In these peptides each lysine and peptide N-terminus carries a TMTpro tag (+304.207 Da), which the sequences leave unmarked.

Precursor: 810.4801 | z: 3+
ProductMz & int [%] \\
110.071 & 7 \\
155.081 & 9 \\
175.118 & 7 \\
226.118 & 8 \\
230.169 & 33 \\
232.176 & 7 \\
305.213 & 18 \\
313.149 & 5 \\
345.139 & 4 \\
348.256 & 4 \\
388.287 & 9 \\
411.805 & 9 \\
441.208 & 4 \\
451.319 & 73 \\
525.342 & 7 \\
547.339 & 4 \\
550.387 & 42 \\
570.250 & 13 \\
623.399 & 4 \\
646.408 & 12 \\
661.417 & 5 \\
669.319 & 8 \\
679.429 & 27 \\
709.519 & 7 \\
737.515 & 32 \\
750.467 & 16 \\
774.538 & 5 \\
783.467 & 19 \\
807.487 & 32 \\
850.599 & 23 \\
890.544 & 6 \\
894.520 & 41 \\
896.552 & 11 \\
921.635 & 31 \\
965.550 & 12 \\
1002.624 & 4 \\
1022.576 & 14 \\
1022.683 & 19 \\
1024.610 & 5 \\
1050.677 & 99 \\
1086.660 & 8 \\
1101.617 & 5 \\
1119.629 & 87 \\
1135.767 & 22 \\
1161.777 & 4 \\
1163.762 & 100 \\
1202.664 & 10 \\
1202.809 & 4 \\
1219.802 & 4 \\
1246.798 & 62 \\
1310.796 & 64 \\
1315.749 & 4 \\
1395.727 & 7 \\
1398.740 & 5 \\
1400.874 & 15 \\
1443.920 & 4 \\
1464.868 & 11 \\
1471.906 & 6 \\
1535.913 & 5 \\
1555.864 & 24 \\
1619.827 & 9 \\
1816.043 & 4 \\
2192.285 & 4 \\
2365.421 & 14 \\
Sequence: KIAELM[+15.9949]PGASGAEVK
Probability: 99%
Modified residues: oxidation on M6; Elemental formula: C89[13C]21H188N20[15N]6O31S; Theoretical neutral mass: 2428.4181 Da; Cleavages seen: 14 of 14; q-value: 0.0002; Taxon: Mus musculus
Annotated peaks:
y1	451.319
y2	550.387
y3	679.429
y4	750.467
y5	807.487
y6	894.520
y7	965.550
y8	1022.576
y9	1119.629
b1	737.515
b2	850.599
b3	921.635
b4	1050.677
b5	1163.762
b6	1310.796
b8	1464.868
b9	1535.913
y3-H2O	661.417
y9-H2O	1101.617
y10-CH4SO	1202.664
y11-CH4SO	1315.749
b6-CH4SO	1246.798
b8-CH4SO	1400.874
b9-CH4SO	1471.906
b13-CH4SO	1816.043
a1	709.519
a4	1022.683
a5	1135.767
internal PG	155.081
internal PGA	226.118
internal PGAS	313.149
internal SGAE	345.139
internal PGASGA	441.208
whole tag	305.213

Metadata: The sample was obtained from Mus musculus. Conditions of this sample: strain: C57BL/6J; genotype: wild type; mixed in run: ages 6, 15, 24 and 30 months. The digestion used trypsin. Data were collected on Orbitrap Fusion Lumos.